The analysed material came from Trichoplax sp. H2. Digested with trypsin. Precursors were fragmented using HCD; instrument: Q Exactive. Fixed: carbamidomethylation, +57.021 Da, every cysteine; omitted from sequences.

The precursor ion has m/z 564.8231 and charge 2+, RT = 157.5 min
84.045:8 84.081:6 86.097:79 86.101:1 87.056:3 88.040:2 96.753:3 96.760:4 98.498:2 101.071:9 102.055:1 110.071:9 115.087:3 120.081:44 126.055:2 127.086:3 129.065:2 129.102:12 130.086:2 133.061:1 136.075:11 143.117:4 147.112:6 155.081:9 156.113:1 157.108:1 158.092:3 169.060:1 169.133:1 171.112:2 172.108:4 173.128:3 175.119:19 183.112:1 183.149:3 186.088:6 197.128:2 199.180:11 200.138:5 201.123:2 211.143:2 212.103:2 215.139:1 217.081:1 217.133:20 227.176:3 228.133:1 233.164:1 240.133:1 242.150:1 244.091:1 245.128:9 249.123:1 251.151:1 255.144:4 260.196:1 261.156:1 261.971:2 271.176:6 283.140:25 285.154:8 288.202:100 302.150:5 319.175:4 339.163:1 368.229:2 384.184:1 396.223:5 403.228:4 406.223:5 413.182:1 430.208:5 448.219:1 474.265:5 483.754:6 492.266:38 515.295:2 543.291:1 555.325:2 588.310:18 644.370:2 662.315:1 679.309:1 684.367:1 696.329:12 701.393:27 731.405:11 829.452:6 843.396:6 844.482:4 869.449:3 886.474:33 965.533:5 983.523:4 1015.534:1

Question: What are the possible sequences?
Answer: IGNISNIELR, 0.99

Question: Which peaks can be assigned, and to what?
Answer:
84.045	imm(E-H2O)
86.097	imm(L/I)
87.056	imm(N)
102.055	imm(E)
143.117	a2
157.108	y1-H2O
158.092	y1-NH3
171.112	b2
175.119	y1
271.176	y2-NH3
285.154	b3
288.202	y2
644.370	y5
731.405	y6
844.482	y7
Probable co-eluting peptide: FPGQLNADLR/2 at m/z 565.80, with b2 245.128, b3 302.150, y3 403.228, b4 430.208, y4 474.265, b5 543.291, y5 588.310, y6 701.393, y7 829.452, b8 843.396, y8 886.474, y9 983.523